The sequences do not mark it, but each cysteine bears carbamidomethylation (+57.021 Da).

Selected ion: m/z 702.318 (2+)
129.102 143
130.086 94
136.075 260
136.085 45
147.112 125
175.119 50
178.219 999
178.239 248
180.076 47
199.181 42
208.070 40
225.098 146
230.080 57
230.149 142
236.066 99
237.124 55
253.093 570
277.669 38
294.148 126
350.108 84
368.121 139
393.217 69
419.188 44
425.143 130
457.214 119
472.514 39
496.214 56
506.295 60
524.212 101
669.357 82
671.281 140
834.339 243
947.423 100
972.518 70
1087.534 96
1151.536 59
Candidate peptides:
#1 DHDGVFYLYM(ox)K (confidence 99%)
Modifications: oxidation on M10
Matched intensity: 60%
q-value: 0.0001
Neutral mass: 1402.621 Da
Peak labels:
m/z 129.102: y1-H2O+
m/z 130.086: y1-NH3+
m/z 136.075: imm. Y
m/z 147.112: y1+
m/z 225.098: a2+
m/z 230.149: y2-CH4SO+
m/z 253.093: b2+
m/z 294.148: y2+
m/z 350.108: b3-H2O+
m/z 368.121: b3+
m/z 425.143: b4+
m/z 457.214: y3+
m/z 496.214: a5+
m/z 506.295: y4-CH4SO+
m/z 524.212: b5+
m/z 669.357: y5-CH4SO+
m/z 671.281: b6+
m/z 834.339: b7+
m/z 947.423: b8+
m/z 972.518: y8-CH4SO+
m/z 1151.536: y9+

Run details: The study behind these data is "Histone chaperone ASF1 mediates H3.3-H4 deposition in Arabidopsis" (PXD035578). The sample originates from Arabidopsis thaliana. Sample details: strain: Col-0; method: IP-MS, 140 min gradient, Orbitrap. Protein cleavage by trypsin. Ion dissociation was performed by HCD.